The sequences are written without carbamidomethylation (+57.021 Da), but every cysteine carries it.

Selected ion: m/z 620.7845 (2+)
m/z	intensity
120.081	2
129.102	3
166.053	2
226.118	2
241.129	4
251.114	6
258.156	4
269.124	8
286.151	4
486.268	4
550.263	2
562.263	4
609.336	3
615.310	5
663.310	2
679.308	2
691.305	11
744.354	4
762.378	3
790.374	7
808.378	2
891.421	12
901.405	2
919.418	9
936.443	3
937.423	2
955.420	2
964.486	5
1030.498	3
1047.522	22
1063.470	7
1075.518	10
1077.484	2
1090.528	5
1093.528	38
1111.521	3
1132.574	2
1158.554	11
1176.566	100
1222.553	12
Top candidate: ERFEEVERM(ox) [almost certain]
Theoretical neutral mass: 1239.5554 Da
Bond coverage: 7 of 8
Precursor neutral mass: 1239.554 Da
Order taken from the database: F3-E4
Fragment annotation:
Imm-F: 120.081
y1: 166.053
a2: 258.156
b2-NH3: 269.124
b2: 286.151
y4-CH4SO: 486.268
y4: 550.263
b4: 562.263
y5-CH4SO: 615.310
a5: 663.310
y5: 679.308
b5: 691.305
y6-CH4SO: 744.354
a6: 762.378
b6: 790.374
a7: 891.421
b7-H2O: 901.405
b7: 919.418
y7: 955.420
a8: 1047.522
b8: 1075.518
y8: 1111.521

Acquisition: In terms of species, the sample is from Caenorhabditis elegans. Proteins were digested with chymotrypsin.